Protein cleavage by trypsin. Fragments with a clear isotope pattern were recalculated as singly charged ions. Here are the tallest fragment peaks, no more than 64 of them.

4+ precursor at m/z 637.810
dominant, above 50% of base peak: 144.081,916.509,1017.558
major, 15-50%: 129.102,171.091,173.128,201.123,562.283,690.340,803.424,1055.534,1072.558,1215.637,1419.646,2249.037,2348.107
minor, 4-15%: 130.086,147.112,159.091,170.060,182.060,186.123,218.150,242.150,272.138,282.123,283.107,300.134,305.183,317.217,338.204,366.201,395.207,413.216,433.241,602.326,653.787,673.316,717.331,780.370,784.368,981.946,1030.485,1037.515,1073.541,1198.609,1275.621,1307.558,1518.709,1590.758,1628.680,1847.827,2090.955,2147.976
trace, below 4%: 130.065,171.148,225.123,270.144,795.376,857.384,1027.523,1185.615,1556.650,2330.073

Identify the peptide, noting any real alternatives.
SLVTGKDEEAVLNEC[+57.0215]ERGEDVAK (very high, 99%)

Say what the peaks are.
y1-H2O at 129.102, y1-NH3 at 130.086, y1 at 147.112, a2 at 173.128, b2 at 201.123, y2 at 218.150, y5-H2O++ at 272.138, y3 at 317.217, y11++ at 653.787, y14++ at 795.376, y17++ at 981.946, b10 at 1030.485, y12 at 1419.646, y13 at 1518.709, y16 at 1847.827, y18 at 2090.955, y19 at 2147.976, y20 at 2249.037, y21-H2O at 2330.073, y21 at 2348.107

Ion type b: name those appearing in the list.
b2 and b10.